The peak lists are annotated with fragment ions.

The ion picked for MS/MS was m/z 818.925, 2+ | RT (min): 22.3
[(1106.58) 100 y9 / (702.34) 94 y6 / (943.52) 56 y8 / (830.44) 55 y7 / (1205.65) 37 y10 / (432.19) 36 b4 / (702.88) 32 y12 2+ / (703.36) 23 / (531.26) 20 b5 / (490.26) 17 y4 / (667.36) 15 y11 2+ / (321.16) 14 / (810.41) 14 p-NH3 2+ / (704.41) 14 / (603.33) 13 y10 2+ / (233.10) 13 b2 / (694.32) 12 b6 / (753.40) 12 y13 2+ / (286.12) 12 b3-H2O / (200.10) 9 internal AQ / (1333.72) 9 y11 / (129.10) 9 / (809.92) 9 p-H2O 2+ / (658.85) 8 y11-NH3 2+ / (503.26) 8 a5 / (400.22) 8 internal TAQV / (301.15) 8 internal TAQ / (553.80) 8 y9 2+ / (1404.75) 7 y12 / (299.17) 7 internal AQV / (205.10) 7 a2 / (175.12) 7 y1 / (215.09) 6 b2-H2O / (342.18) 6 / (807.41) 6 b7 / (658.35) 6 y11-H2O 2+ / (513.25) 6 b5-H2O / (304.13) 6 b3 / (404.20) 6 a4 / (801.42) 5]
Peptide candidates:
- MTAQVYLKPDEVSR | 99%
Elemental formula: C71H117N19O23S; Calculated mass: 1635.8290 Da; Intensity explained: 90%; Bond coverage: 10 of 13; Neutral mass: 1635.835 Da; Stretches of unproven order: P9-D10, E11-S13

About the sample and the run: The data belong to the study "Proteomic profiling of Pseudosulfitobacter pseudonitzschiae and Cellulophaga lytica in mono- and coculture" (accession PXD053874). Organisms in this study: Cellulophaga lytica and Pseudosulfitobacter pseudonitzschiae. Sample details: material: cells from agar colonies; medium: RMAR agar (1.2% agar). Digestion enzyme: trypsin. Spectra were acquired by HCD fragmentation; the instrument was Orbitrap Exploris 480.